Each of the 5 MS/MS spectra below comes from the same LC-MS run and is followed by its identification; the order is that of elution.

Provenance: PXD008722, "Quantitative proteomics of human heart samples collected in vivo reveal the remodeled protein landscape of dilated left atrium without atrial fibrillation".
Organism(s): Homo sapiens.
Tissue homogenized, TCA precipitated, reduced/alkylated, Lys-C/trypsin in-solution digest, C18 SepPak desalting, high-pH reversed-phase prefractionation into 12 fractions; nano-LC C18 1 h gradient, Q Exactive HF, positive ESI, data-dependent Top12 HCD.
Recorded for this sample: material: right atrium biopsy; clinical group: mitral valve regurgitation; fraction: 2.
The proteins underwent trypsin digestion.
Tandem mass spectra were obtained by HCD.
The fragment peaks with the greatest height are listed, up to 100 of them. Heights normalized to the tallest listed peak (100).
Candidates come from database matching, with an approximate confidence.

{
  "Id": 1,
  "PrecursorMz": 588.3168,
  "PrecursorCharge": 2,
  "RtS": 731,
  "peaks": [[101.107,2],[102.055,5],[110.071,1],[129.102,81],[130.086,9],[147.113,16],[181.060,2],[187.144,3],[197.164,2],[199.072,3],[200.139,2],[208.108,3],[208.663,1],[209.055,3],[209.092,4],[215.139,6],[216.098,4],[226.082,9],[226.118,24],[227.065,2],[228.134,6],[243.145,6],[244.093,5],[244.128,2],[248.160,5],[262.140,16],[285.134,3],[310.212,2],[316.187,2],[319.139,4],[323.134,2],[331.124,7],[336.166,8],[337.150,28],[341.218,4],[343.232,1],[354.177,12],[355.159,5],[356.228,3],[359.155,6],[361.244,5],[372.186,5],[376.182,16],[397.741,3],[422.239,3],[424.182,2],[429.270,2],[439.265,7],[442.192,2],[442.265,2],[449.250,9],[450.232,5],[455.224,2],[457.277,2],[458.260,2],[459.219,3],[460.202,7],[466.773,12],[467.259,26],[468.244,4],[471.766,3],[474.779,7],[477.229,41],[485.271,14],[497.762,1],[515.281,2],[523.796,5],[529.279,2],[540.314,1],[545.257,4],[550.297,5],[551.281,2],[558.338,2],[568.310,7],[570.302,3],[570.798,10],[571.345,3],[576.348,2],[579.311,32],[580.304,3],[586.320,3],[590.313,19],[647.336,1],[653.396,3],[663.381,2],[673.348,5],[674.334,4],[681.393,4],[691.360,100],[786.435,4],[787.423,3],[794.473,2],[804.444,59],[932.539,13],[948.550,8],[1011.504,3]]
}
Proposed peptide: ENKITITNDK
Match confidence: very high
Explained intensity: 74%
Neutral mass: 1174.619 Da
Peak assignments: {"147.11": "y1", "262.14": "y2", "376.18": "y3", "477.23": "y4", "590.31": "y5", "691.36": "y6", "804.44": "y7", "932.54": "y8", "466.77": "y8++", "523.80": "y9++", "244.09": "b2", "372.19": "b3", "485.27": "b4", "586.32": "b5", "129.10": "y1-H2O", "130.09": "y1-NH3", "244.13": "y2-H2O", "359.16": "y3-NH3", "459.22": "y4-H2O", "460.20": "y4-NH3", "673.35": "y6-H2O", "674.33": "y6-NH3", "786.44": "y7-H2O", "787.42": "y7-NH3", "458.26": "y8-NH3++", "515.28": "y9-NH3++", "226.08": "b2-H2O", "227.07": "b2-NH3", "354.18": "b3-H2O", "355.16": "b3-NH3", "467.26": "b4-H2O", "468.24": "b4-NH3", "568.31": "b5-H2O", "681.39": "b6-H2O", "1011.50": "b9-H2O", "102.06": "a1", "216.10": "a2", "457.28": "a4", "579.31": "precursor-H2O++", "187.14": "internal IT-CO", "215.14": "internal IT", "243.15": "internal NK", "316.19": "internal TIT", "331.12": "internal TND", "343.23": "internal KIT", "356.23": "internal NKI", "429.27": "internal ITIT", "101.11": "Imm-K"}

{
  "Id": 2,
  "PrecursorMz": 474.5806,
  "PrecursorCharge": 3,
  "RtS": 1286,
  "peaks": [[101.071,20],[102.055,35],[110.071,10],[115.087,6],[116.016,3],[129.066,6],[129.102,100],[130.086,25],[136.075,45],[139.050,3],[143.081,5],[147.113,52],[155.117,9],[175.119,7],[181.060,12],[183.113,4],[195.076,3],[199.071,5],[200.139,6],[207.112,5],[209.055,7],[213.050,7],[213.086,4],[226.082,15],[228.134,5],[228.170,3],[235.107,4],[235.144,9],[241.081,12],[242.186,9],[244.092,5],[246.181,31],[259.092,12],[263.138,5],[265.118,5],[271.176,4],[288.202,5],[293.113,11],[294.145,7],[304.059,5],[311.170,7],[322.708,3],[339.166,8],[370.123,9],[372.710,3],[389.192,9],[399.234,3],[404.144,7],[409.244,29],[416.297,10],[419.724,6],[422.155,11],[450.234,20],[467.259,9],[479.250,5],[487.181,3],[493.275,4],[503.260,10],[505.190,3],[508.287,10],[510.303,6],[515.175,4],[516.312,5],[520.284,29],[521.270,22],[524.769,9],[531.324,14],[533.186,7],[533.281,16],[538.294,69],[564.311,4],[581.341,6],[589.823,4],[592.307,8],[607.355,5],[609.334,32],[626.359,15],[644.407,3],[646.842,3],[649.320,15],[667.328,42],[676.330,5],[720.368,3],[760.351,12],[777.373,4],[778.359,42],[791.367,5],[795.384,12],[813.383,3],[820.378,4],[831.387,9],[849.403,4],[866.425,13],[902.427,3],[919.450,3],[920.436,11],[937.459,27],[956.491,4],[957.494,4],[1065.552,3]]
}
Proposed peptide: ENLKAAQEEYVK
Match confidence: very high
Explained intensity: 62%
Neutral mass: 1420.720 Da
Peak assignments: {"147.11": "y1", "246.18": "y2", "409.24": "y3", "667.33": "y5", "795.38": "y6", "866.43": "y7", "937.46": "y8", "1065.55": "y9", "533.28": "y9++", "589.82": "y10++", "646.84": "y11++", "244.09": "b2", "129.10": "y1-H2O", "130.09": "y1-NH3", "228.17": "y2-H2O", "649.32": "y5-H2O", "777.37": "y6-H2O", "778.36": "y6-NH3", "389.19": "y6-H2O++", "849.40": "y7-NH3", "919.45": "y8-H2O", "920.44": "y8-NH3", "524.77": "y9-NH3++", "226.08": "b2-H2O", "339.17": "b3-H2O", "467.26": "b4-H2O", "609.33": "b6-H2O", "102.06": "a1", "115.09": "internal AA-CO", "143.08": "internal AA", "200.14": "internal KA", "228.13": "internal NL", "235.14": "internal YV-CO", "241.08": "internal EE-H2O", "242.19": "internal LK", "259.09": "internal EE", "263.14": "internal YV", "265.12": "internal EY-CO", "271.18": "internal KAA", "293.11": "internal EY", "399.23": "internal KAAQ", "404.14": "internal EEY-H2O", "422.16": "internal EEY", "101.07": "Imm-Q", "136.08": "Imm-Y"}
Probable second peptide in the scan: KSFTPDHVVYAR (3+), giving y1 175.12, y4 508.29, y5 607.36, b6 676.33, b7 813.38, y8 956.49

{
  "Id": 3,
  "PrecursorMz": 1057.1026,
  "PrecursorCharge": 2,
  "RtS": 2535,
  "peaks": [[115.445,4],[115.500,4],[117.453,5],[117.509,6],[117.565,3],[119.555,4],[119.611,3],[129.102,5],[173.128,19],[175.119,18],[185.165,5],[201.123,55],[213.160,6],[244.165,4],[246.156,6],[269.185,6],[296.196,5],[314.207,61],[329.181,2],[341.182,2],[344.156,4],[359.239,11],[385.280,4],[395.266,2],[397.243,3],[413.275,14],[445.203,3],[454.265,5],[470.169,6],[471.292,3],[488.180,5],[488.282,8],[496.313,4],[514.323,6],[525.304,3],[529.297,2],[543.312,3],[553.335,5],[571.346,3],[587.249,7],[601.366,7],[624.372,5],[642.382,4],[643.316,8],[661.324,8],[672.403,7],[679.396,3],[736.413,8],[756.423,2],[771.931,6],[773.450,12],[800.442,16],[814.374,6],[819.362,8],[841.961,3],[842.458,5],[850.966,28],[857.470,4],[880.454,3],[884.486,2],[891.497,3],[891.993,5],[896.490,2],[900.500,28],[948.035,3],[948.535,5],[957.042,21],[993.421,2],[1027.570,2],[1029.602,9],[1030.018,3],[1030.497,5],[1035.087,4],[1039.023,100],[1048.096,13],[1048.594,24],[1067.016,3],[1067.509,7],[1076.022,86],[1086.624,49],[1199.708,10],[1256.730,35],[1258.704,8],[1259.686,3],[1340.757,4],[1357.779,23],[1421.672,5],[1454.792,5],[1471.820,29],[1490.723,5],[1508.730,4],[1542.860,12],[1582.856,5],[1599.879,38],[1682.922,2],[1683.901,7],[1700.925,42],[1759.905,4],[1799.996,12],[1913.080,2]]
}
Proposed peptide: TVIVTGANTGIGKQTALELAR
Match confidence: very high
Explained intensity: 68%
Neutral mass: 2112.191 Da
Peak assignments: {"175.12": "y1", "246.16": "y2", "359.24": "y3", "488.28": "y4", "601.37": "y5", "672.40": "y6", "773.45": "y7", "1029.60": "y9", "1086.62": "y10", "1199.71": "y11", "1256.73": "y12", "1357.78": "y13", "679.40": "y13++", "1471.82": "y14", "736.41": "y14++", "1542.86": "y15", "771.93": "y15++", "1599.88": "y16", "800.44": "y16++", "1700.93": "y17", "850.97": "y17++", "1800.00": "y18", "900.50": "y18++", "1913.08": "y19", "957.04": "y19++", "201.12": "b2", "314.21": "b3", "413.28": "b4", "514.32": "b5", "571.35": "b6", "642.38": "b7", "756.42": "b8", "857.47": "b9", "1027.57": "b11", "1340.76": "b14", "884.49": "y8-NH3", "1454.79": "y14-NH3", "1582.86": "y16-NH3", "1682.92": "y17-H2O", "1683.90": "y17-NH3", "841.96": "y17-H2O++", "842.46": "y17-NH3++", "891.50": "y18-H2O++", "891.99": "y18-NH3++", "948.04": "y19-H2O++", "948.54": "y19-NH3++", "296.20": "b3-H2O", "395.27": "b4-H2O", "496.31": "b5-H2O", "553.34": "b6-H2O", "624.37": "b7-H2O", "896.49": "b10-H2O", "173.13": "a2", "385.28": "a4", "1048.10": "precursor-H2O++", "1048.59": "precursor-NH3++", "185.17": "internal VI-CO", "213.16": "internal VI", "329.18": "internal VTGA", "344.16": "internal TGAN"}

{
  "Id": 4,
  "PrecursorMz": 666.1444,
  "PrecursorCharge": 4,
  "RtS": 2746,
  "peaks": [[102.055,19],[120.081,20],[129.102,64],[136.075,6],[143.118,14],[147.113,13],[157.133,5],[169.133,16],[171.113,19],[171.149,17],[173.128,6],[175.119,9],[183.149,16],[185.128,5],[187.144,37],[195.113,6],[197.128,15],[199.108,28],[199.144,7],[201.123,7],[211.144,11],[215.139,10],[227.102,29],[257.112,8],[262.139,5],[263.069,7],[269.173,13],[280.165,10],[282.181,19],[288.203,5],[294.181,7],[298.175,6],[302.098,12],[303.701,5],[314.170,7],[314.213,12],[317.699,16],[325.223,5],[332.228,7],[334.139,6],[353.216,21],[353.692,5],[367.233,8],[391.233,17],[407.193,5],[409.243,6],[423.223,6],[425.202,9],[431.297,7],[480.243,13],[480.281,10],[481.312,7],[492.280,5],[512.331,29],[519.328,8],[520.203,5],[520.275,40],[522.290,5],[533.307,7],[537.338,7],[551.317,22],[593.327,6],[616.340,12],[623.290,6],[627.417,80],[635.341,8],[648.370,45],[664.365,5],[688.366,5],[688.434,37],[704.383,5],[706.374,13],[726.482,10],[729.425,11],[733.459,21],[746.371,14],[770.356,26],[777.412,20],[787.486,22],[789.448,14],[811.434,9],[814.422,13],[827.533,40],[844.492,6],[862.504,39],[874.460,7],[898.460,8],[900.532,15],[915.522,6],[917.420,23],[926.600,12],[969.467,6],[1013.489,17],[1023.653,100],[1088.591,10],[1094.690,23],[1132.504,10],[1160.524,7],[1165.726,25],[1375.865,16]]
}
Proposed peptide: TIKPPPVEPEPTPIAAPVTVPVVGKK
Match confidence: very high
Explained intensity: 71%
Neutral mass: 2660.548 Da
Peak assignments: {"147.11": "y1", "332.23": "y3", "431.30": "y4", "627.42": "y6", "314.21": "y6++", "726.48": "y7", "827.53": "y8", "926.60": "y9", "1023.65": "y10", "512.33": "y10++", "1094.69": "y11", "1165.73": "y12", "1375.87": "y14", "688.43": "y14++", "787.49": "y16++", "900.53": "y18++", "215.14": "b2", "537.34": "b5", "269.17": "b5++", "317.70": "b6++", "733.46": "b7", "367.23": "b7++", "862.50": "b8", "480.28": "b9++", "1088.59": "b10", "593.33": "b11++", "129.10": "y1-H2O", "197.13": "b2-H2O", "325.22": "b3-H2O", "519.33": "b5-H2O", "844.49": "b8-H2O", "635.34": "b12-NH3++", "187.14": "a2", "157.13": "internal IA-CO", "171.11": "internal PT-CO", "171.15": "internal VV-CO", "173.13": "internal VT-CO", "183.15": "internal PI-CO", "185.13": "internal IA", "195.11": "internal PP", "199.11": "internal PT", "199.14": "internal VV", "201.12": "internal VT", "211.14": "internal PI", "227.10": "internal EP", "280.17": "internal PVT-H2O", "282.18": "internal PIA", "294.18": "internal PPV", "298.18": "internal PVT", "353.22": "internal PIAA", "391.23": "internal PPPV", "409.24": "internal PTPI", "423.22": "internal PPVE", "425.20": "internal PEPT", "481.31": "internal PVVGK", "520.28": "internal PPPVE", "551.32": "internal PTPIAA", "102.06": "Imm-E"}

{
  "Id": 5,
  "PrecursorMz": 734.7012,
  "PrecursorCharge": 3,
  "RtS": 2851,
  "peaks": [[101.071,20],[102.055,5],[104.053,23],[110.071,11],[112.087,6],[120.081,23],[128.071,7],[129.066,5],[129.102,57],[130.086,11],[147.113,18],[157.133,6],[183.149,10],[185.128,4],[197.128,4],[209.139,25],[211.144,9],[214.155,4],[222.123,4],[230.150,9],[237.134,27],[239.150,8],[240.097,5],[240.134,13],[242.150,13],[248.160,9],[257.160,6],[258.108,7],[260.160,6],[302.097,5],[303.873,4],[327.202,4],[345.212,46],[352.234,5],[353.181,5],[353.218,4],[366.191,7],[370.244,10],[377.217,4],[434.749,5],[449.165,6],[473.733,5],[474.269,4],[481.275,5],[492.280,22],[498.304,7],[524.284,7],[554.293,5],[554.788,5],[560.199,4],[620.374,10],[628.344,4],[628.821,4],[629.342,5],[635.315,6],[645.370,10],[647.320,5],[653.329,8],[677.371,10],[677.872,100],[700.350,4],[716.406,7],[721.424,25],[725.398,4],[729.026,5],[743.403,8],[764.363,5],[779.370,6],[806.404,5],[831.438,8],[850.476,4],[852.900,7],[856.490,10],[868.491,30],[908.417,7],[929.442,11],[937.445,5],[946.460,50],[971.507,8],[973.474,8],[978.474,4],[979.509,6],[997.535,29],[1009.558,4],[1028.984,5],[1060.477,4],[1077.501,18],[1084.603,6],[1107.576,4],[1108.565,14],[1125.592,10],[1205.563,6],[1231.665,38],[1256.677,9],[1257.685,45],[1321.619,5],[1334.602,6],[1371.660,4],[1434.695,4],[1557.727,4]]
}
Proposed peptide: KQIQFADDMQEFTKFPTK
Match confidence: very high
Explained intensity: 60%
Neutral mass: 2201.082 Da
Peak assignments: {"147.11": "y1", "248.16": "y2", "345.21": "y3", "492.28": "y4", "620.37": "y5", "721.42": "y6", "868.49": "y7", "434.75": "y7++", "997.54": "y8", "1125.59": "y9", "628.82": "y10++", "1371.66": "y11", "1557.73": "y13", "779.37": "y13++", "852.90": "y14++", "973.47": "y16++", "257.16": "b2", "370.24": "b3", "498.30": "b4", "645.37": "b5", "716.41": "b6", "831.44": "b7", "946.46": "b8", "473.73": "b8++", "1077.50": "b9", "1205.56": "b10", "1334.60": "b11", "929.44": "b15++", "129.10": "y1-H2O", "130.09": "y1-NH3", "230.15": "y2-H2O", "327.20": "y3-H2O", "474.27": "y4-H2O", "850.48": "y7-H2O", "1107.58": "y9-H2O", "1108.57": "y9-NH3", "554.29": "y9-H2O++", "554.79": "y9-NH3++", "908.42": "y15-NH3++", "1028.98": "y17-NH3++", "239.15": "b2-H2O", "240.13": "b2-NH3", "120.08": "b2-H2O++", "352.23": "b3-H2O", "353.22": "b3-NH3", "481.28": "b4-NH3", "628.34": "b5-NH3", "1060.48": "b9-NH3", "729.03": "precursor-NH3+++", "214.16": "internal QI-CO", "240.10": "internal QE-H2O", "242.15": "internal QI", "258.11": "internal QE", "302.10": "internal ADD", "377.22": "internal FTK", "449.17": "internal FADD", "524.28": "internal FTKF", "101.07": "Imm-Q", "102.06": "Imm-E", "104.05": "Imm-M"}